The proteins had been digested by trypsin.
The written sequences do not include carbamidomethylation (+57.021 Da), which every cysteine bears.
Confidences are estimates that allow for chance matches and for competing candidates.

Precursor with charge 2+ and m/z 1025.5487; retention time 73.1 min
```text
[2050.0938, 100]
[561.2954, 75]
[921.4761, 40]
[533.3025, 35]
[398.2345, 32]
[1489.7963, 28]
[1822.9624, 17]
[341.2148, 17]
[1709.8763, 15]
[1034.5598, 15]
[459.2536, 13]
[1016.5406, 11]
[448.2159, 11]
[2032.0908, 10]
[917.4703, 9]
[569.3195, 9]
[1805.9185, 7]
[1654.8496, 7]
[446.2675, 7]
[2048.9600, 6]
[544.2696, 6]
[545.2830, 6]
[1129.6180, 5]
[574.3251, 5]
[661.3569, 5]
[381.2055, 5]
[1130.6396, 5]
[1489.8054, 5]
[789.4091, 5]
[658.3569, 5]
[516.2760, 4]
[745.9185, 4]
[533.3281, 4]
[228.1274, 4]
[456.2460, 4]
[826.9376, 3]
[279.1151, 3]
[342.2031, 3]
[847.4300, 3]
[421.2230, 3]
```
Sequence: NILGYPSTAVLPYSQALSR (very high)
Modifications: none | Molecular formula: C93H148N24O28 | Monoisotopic mass: 2049.0895 Da | Matched intensity: 76% | Bonds covered: 11 of 18 | Neutral mass: 2049.083 Da
Assignments:
2050.0938 → p
561.2954 → b_5
921.4761 → y_8
533.3025 → a_5
398.2345 → b_4
1822.9624 → y_17
341.2148 → b_3
1709.8763 → y_16
1034.5598 → y_9
1016.5406 → b_10
917.4703 → b_9
1805.9185 → y_17-NH3
446.2675 → y_4
544.2696 → b_5-NH3
1129.6180 → b_11
574.3251 → y_5
661.3569 → y_6
1489.8054 → y_14
658.3569 → b_6
456.2460 → int PSTAV
826.9376 → y_15^2